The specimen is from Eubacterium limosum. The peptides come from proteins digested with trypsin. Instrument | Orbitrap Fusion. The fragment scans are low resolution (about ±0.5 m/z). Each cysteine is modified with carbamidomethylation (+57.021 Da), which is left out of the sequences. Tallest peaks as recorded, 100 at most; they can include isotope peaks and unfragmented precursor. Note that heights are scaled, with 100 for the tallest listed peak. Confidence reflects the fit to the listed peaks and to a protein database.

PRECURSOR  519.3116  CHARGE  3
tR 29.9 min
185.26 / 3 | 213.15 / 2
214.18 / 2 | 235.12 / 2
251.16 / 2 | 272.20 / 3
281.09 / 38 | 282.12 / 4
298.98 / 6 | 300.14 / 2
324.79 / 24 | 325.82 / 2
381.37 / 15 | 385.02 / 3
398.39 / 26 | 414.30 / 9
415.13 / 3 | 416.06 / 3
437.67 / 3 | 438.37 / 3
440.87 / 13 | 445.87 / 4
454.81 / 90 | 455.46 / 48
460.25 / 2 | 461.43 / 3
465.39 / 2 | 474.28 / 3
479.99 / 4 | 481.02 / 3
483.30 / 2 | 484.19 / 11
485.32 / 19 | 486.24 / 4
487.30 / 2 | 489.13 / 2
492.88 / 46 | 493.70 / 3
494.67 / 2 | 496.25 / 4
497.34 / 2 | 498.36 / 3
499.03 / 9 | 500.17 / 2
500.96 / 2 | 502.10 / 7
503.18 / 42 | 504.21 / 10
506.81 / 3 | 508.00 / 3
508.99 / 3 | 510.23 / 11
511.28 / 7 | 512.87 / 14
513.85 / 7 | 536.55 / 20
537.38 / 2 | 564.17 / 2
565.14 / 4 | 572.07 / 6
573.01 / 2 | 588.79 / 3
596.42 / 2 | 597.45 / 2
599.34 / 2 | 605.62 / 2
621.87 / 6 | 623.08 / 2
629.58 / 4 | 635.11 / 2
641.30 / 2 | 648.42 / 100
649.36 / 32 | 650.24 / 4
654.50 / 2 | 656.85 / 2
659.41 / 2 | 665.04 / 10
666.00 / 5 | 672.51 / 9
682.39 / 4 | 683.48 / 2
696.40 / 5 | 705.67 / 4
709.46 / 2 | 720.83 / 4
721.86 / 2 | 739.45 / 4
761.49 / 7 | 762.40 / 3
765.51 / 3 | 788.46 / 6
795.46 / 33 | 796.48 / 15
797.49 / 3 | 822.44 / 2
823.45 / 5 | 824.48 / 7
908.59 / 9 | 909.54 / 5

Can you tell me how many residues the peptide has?
Length: 14 residues.

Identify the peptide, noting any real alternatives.
#1 VIRPTDLIYAPGIK - very strong, 99%

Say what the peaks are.
648.42 is y6, 454.81 is b8 2+, 795.46 is b7, 649.36 is y6 M+1, 398.39 is b7 2+, 324.79 is y6 2+, 536.55 is b9 2+, 485.32 is y5, 796.48 is b7 M+1, 381.37 is y7 2+, 908.59 is b8, 414.30 is y4, 672.51 is y12 2+, 761.49 is y7, 909.54 is b8 M+1, 682.39 is b6, 486.24 is y5 M+1, 762.40 is y7 M+1, 415.13 is y4 M+1, 213.15 is b2, 683.48 is b6 M+1

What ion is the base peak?
Ion y6 is the peak at m/z 648.42: the last 6 residues (YAPGIK), charge 1+.

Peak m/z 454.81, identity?
At m/z 454.81: b8 2+, corresponding to the first 8 residues (VIRPTDLI), charge 2+.

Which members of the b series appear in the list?
b2, b6, b7, b8 and b9.